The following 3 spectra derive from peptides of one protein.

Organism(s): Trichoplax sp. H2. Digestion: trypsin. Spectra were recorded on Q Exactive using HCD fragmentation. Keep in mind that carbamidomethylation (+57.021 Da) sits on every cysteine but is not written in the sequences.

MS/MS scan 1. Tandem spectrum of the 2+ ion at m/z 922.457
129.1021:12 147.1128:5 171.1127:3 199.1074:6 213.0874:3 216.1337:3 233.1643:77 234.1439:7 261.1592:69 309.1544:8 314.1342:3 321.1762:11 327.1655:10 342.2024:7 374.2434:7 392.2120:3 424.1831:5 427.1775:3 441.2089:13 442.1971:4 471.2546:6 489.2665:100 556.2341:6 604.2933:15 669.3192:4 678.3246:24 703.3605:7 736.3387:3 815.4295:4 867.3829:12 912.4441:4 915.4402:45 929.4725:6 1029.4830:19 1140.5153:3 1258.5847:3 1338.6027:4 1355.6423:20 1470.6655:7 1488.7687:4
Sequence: FLLDPTQNPDVDPASSK
Confidence: near certain
Ions assigned: 489.27: b4+ | 233.16: a2+ | 261.16: b2+ | 915.44: y9+ | 678.32: y13++ | 1355.64: b12+ | 1029.48: y10+ | 604.29: y6+ | 441.21: internal PTQN | 129.10: y1-H2O+ | 321.18: y3+ | 327.17: internal PTQ | 309.15: internal PTQ-H2O | 703.36: y7+ | 342.20: internal LLD | 234.14: y2+ | 1470.67: y14+ | 374.24: b3+ | 199.11: internal PT | 471.25: b4-H2O+ | 929.47: b8+ | 147.11: y1+ | 815.43: b7+ | 669.32: y13-H2O++ | 912.44: b8-NH3+ | 1140.52: y11-NH3+ | 213.09: internal DP | 171.11: internal PT-CO | 314.13: internal DPT | 1258.58: y12+ | 216.13: y2-H2O+ | 392.21: y4+

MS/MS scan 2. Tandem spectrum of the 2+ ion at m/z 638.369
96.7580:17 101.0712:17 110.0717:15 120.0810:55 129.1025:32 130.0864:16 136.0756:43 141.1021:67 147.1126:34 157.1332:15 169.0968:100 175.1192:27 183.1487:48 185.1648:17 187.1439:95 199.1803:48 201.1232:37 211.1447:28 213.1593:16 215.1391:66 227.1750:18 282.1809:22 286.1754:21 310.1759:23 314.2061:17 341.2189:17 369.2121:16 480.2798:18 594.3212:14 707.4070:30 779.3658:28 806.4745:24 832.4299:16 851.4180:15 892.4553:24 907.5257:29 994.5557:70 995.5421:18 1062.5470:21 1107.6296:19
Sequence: APLSTVLNGLYK
Confidence: near certain
Ions assigned: 169.10: b2+ | 994.56: y9+ | 141.10: a2+ | 183.15: internal PL-CO | 136.08: Y immonium | 201.12: internal LS | 147.11: y1+ | 129.10: y1-H2O+ | 707.41: y6+ | 907.53: y8+ | 211.14: internal PL | 806.47: y7+ | 310.18: y2+ | 282.18: b3+ | 1107.63: y10+ | 480.28: y4+ | 341.22: a4+ | 314.21: internal TVL | 185.16: internal VL-CO | 130.09: y1-NH3+ | 369.21: b4+ | 213.16: internal VL | 594.32: y5+

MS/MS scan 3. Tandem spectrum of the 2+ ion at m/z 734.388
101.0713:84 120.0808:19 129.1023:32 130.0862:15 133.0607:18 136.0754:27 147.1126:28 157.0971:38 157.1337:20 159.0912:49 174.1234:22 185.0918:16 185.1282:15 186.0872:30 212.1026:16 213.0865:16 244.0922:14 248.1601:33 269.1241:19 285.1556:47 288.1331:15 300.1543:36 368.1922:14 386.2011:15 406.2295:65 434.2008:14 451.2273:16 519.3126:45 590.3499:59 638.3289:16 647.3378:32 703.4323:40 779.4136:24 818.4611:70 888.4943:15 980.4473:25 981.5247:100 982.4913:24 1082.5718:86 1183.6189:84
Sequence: VGQTTYDIALGTTK
Confidence: near certain
Ions assigned: 981.52: y9+ | 1082.57: y10+ | 1183.62: y11+ | 101.07: Q immonium | 818.46: y8+ | 406.23: y4+ | 590.35: y6+ | 285.16: b3+ | 519.31: y5+ | 703.43: y7+ | 157.10: b2+ | 300.15: internal DIA | 248.16: y2+ | 129.10: a2+ | 647.34: y12-H2O++ | 186.09: internal GQ | 147.11: y1+ | 136.08: Y immonium | 157.13: internal IA-CO | 130.09: y1-NH3+ | 386.20: b4+ | 185.13: internal IA | 368.19: b4-H2O+

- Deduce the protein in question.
  Aminopeptidase (TRIADDRAFT_35766, B3RU54, Trichoplax adhaerens).

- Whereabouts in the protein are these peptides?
  APLSTVLNGLYK (133-144), FLLDPTQNPDVDPASSK (516-532), VGQTTYDIALGTTK (628-641).

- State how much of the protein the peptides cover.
  They cover 5% of the protein, 43 of its 916 residues.